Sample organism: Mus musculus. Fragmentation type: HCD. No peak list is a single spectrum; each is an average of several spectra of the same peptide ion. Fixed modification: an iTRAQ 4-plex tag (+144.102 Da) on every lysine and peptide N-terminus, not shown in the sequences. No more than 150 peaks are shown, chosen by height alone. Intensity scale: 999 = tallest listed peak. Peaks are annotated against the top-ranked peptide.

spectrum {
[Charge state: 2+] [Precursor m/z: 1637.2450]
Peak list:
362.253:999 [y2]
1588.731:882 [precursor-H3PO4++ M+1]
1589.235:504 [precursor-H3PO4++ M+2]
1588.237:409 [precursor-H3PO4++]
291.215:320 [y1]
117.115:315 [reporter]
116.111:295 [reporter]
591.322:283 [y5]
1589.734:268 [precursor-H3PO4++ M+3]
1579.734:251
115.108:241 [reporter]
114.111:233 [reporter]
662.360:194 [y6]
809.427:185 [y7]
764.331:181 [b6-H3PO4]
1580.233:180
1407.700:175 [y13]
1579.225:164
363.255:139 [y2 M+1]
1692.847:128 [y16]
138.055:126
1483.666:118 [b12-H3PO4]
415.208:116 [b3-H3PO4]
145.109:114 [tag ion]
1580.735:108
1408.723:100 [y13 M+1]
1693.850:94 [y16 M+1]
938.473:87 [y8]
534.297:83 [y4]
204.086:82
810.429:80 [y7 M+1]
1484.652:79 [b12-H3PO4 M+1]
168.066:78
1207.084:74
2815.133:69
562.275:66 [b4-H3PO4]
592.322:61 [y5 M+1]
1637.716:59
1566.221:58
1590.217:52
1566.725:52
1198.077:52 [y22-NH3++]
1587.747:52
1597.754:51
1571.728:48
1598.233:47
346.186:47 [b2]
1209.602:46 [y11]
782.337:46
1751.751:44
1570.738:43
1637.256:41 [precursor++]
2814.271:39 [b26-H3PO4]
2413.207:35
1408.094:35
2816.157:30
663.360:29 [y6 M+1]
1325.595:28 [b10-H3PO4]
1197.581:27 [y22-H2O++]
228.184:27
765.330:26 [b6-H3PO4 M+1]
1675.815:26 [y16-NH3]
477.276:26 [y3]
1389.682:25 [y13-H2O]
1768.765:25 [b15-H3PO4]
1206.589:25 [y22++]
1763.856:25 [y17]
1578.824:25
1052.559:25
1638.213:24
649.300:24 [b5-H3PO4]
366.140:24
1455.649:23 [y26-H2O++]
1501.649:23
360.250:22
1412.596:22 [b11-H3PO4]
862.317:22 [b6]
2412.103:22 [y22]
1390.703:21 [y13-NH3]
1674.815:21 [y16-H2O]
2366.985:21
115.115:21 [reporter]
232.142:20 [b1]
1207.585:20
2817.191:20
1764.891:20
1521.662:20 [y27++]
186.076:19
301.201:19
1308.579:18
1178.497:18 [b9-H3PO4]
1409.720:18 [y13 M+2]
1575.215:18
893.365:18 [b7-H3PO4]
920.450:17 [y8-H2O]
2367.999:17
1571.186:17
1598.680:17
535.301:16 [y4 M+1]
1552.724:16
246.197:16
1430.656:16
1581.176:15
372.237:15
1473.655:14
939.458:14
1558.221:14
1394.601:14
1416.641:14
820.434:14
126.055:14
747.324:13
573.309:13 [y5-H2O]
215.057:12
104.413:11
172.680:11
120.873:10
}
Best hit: SNS[Phospho]FSDEREFSAPSTPTGTLEFAGGDAK (more likely than not); or SNSFS[Phospho]DEREFSAPSTPTGTLEFAGGDAK (less likely)